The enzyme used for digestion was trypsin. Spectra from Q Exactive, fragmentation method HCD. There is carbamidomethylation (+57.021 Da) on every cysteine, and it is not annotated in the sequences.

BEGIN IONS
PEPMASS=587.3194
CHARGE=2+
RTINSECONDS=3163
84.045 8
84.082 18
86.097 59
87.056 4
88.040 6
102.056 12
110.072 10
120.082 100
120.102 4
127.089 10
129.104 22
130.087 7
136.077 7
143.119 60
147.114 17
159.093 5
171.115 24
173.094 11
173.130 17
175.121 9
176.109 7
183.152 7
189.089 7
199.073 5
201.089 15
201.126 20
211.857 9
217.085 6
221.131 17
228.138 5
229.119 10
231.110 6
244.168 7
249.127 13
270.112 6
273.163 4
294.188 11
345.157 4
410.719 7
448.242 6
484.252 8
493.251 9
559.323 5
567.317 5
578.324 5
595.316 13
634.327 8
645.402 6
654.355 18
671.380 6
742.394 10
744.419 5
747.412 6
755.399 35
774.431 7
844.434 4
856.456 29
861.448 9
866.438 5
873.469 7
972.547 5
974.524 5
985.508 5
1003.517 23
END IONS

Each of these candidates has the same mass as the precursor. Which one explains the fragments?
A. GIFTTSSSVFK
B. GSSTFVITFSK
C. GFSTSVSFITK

A; GIFTTSSSVFK.

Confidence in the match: secure, 99%
Identified fragments:
* 84.082 = imm(K-17)
* 86.097 = imm(L/I)
* 120.082 = imm(F)
* 129.104 = y1-18
* 130.087 = y1-17
* 143.119 = a2
* 147.114 = y1
* 171.115 = b2
* 189.089 = int(TS)
* 221.131 = int(FT-28)
* 249.127 = int(FT)
* 294.188 = y2
* 493.251 = y9-18^2
* 567.317 = y5
* 654.355 = y6
* 755.399 = y7
* 856.456 = y8
* 985.508 = y9-18
* 1003.517 = y9